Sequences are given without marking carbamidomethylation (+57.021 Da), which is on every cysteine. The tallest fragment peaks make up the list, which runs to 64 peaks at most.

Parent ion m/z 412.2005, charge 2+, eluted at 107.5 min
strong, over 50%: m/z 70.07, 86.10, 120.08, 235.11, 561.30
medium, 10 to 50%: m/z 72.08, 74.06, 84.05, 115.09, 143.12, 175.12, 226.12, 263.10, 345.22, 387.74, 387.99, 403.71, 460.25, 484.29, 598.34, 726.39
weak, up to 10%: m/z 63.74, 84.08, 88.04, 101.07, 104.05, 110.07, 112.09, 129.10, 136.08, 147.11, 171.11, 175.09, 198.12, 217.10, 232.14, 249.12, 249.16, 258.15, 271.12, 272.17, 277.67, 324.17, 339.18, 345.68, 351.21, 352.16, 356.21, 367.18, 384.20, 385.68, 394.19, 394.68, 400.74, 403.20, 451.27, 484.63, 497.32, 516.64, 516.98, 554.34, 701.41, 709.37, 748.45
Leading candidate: DFTN(deam)LGR
Conf.: almost certain
Next best: none in contention
Mods: deamidation on N4
Elemental formula: C35H54N10O13
Calculated monoisotopic mass: 822.3872 Da
Error: -0.9 ppm
Intensity explained: 47%
Cleavages seen: 5 of 6
Observed mass: 822.386 Da
Order not shown by the fragments: D1-F2
Fragment ions: imm. T 74.06 | imm. L/I 86.10 | a1 88.04 | imm. R-NH3 112.09 | imm. F 120.08 | int LG-CO 143.12 | int LG 171.11 | y1 175.12 | y2 232.14 | a2 235.11 | int FT 249.12 | b2 263.10 | y3 345.22 | y6-H2O^2+ 345.68 | precursor-H2O^2+ 403.20 | y4 460.25 | y5 561.30

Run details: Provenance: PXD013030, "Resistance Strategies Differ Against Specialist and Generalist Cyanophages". The sample: organism: Synechococcus; treatment: cyanophage infection. Proteolytic enzyme: trypsin. Spectra were acquired by HCD fragmentation; the instrument was Q Exactive.